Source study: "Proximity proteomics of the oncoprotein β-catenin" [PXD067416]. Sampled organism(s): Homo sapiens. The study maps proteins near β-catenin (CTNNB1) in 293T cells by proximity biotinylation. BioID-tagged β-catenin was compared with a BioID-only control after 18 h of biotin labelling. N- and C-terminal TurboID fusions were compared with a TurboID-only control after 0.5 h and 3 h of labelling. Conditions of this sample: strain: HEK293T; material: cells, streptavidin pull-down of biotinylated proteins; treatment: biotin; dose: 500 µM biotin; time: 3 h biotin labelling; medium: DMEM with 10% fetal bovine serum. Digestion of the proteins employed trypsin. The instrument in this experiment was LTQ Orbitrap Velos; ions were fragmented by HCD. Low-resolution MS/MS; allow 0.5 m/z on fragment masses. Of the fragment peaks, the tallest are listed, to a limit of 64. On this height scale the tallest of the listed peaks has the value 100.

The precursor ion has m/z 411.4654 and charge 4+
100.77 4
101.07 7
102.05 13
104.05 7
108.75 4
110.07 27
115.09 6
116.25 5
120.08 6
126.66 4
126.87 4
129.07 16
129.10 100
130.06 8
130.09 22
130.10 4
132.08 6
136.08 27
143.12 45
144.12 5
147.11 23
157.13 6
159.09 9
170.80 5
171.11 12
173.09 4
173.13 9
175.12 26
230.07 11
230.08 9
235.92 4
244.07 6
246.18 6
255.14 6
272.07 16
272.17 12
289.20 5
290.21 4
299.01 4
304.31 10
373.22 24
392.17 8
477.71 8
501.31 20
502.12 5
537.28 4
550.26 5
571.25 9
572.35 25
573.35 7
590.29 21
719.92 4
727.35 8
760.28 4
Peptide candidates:
- KQNEAAKEAETPQAK 99%
Molecular formula: C68H115N21O26 | Calculated mass: 1641.8322 Da | Bond coverage: 5 of 14 | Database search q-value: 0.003 | Taxon: Homo sapiens | Observed mass: 1641.832 Da
Assigned peaks: 101.07 a1, 129.07 y1-H2O or b2^2+, 147.11 y1, 501.31 y9^2+, 550.26 b10^2+, 571.25 b5, 572.35 y11^2+, 727.35 y7-NH3